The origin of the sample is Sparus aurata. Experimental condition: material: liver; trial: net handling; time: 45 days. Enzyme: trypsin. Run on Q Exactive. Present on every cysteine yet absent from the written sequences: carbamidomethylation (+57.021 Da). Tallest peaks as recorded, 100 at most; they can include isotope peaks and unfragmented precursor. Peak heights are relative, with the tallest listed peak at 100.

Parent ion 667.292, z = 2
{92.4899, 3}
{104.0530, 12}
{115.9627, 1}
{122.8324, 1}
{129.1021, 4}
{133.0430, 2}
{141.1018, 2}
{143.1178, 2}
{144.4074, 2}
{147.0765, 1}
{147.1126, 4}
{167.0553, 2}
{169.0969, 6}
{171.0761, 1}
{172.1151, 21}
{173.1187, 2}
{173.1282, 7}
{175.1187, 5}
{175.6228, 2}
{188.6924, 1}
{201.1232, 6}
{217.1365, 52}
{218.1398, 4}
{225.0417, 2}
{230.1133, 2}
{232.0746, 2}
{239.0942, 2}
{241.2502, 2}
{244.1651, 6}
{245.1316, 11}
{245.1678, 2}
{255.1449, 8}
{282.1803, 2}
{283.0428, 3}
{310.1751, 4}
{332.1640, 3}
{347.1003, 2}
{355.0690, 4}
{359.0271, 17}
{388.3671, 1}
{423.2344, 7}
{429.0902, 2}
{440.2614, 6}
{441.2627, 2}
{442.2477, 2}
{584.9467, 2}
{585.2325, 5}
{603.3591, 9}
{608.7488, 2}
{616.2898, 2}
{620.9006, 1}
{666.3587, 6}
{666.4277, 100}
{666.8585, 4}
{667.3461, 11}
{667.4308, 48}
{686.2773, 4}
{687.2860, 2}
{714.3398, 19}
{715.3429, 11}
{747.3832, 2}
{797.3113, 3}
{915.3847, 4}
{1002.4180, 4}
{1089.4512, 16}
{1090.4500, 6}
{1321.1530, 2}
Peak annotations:
217.1365  a2
1089.4512  y9
104.0530  imm(M)
245.1316  b2
173.1282  int IS-CO
1090.4500  y9 isotope
201.1232  int IS
585.2325  y4
147.1126  y1
129.1021  y1-H2O
310.1751  y2
218.1398  a2 isotope
686.2773  y5
1002.4180  y8
915.3847  y7
797.3113  y6-NH3
332.1640  b3
687.2860  y5 isotope
230.1133  int TQ
133.0430  imm(C(cam))
Ranking: {"MISSTQTCDYK": "99%"}
Formula: C54H88N14O21S2 | Share of listed intensity explained: 31% | Bond coverage: 7 of 10 | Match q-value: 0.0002 | Taxon: Sparus aurata | Measured neutral mass: 1332.569 Da | Order not fixed by the main ion series: M1-I2, T5-Q6, C8-D9